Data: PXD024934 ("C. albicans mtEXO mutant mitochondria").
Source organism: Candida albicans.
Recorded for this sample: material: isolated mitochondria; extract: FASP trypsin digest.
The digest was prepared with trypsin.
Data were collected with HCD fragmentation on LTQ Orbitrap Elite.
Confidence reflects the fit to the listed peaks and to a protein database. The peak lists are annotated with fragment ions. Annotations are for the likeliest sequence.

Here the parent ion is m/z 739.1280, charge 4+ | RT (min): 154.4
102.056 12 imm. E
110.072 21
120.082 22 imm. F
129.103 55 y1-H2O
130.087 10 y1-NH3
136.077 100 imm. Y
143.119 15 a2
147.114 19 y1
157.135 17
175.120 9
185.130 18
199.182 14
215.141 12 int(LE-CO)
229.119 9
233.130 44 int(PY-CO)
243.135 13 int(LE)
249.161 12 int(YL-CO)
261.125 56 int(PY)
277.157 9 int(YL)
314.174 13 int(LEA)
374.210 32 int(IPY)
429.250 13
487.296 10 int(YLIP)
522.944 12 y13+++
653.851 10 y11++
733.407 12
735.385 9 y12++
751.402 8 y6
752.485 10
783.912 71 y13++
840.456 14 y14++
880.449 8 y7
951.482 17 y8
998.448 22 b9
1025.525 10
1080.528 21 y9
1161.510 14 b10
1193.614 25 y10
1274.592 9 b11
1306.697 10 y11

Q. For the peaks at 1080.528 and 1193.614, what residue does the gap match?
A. The residue matching the gap of 113.086 is leucine or isoleucine (L/I), residue mass 113.084.

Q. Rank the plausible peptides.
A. AVKPEEDDNYLIPYILEAEKEAFEK
How sure: 99%